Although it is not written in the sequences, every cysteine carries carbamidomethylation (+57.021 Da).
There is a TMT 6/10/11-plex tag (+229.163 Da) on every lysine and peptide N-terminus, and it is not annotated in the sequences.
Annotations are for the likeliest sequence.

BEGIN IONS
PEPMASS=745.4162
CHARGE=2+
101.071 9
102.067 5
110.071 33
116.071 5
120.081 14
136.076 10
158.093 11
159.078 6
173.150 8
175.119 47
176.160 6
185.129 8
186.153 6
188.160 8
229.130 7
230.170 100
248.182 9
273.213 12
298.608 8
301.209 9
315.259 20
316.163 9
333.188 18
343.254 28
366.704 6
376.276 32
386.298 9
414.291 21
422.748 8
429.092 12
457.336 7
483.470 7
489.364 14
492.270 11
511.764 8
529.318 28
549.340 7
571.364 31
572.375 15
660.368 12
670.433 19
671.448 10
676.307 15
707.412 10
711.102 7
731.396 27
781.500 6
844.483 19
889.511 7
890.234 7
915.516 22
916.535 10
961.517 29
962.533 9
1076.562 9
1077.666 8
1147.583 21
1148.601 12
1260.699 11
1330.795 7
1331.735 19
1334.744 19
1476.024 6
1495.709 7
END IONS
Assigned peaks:
175.119 → y1 +R
333.188 → y3 +SA
961.517 → y9
1147.583 → y11 +AD
343.254 → b1 +L
414.291 → b2 +A
529.318 → b3 +D
731.396 → b5 +MA
844.483 → b6 +L
915.516 → b7 +A
158.093 → y1-NH3
229.130 → y2-NH3
316.163 → y3-NH3
315.259 → a1
386.298 → a2
230.170 → whole tag
Proposed peptides:
1. LADMALALESAR | 99%
Molecular formula: C61[13C]4H113N16[15N]O20S; Error: +0.4 ppm; Matched intensity: 44%; Bond coverage: 8 of 11; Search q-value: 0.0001; Observed mass: 1488.818 Da; Stretches of unproven order: M4-A5, L8-E9, S10-A11

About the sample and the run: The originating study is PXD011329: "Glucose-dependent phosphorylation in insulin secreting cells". The specimen is from Rattus norvegicus. Sample details: strain: INS-1E; material: cell lysate; medium: Krebs-Ringer bicarbonate HEPES buffer; multiplexed conditions: high glucose 16.7 mM and low glucose 2.5 mM at 5, 30 and 60 min. Peptides were generated by digestion with trypsin. For these measurements the instrument was LTQ Orbitrap Elite.